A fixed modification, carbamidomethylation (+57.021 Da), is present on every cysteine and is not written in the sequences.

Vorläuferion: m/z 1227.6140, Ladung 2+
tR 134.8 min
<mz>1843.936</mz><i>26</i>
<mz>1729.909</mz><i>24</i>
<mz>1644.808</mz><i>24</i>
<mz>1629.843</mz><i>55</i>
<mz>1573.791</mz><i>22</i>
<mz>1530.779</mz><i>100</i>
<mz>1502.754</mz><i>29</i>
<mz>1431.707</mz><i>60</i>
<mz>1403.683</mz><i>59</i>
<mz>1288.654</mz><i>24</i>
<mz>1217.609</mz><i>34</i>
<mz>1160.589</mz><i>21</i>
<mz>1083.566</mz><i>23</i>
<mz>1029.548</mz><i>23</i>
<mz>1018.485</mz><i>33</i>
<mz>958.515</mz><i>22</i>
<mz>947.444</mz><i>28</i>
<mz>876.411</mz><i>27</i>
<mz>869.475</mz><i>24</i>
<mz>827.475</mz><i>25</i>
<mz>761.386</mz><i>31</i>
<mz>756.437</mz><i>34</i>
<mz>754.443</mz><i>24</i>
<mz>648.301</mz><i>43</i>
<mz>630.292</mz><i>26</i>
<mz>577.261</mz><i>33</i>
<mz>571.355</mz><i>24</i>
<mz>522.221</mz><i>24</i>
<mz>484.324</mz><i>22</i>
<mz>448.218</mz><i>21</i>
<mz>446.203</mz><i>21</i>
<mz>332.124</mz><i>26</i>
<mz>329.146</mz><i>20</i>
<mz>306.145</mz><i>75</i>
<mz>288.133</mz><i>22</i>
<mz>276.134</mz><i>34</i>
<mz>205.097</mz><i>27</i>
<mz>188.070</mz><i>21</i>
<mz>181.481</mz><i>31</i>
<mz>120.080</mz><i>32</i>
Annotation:
imm(F): 120.080
y1: 205.097
int FQ: 276.134
y2-H2O: 288.133
y2: 306.145
int QEA: 329.146
y4-H2O: 446.203
b4: 448.218
b5: 577.261
b6-H2O: 630.292
b6: 648.301
b7: 761.386
b8: 876.411
b9: 947.444
b10: 1018.485
b14: 1431.707
b15: 1530.779
b16: 1629.843
b18: 1843.936
Rank 1: TAFQEALDAAGDKLVVVDFSATW
Assignment confidence: near certain, 99%
PTMs: none
Calculated mass: 2453.2115 Da
Share of listed intensity explained: 56%
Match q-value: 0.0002
Protein's organism: Homo sapiens
Precursor neutral mass: 2453.213 Da
Residues the ladder does not order: T1-Q4, G11-L14, V17-D18, F19-A21

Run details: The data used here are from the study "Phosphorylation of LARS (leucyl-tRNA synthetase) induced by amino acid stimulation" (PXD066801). Sample species: Homo sapiens. Sample conditions: strain: HEK293T; material: cells; genotype: overexpression of FLAG-tagged LARS; extract: anti-FLAG affinity purification, in-gel digest of LARS band. Digested with trypsin. Note that the instrument was Orbitrap Eclipse.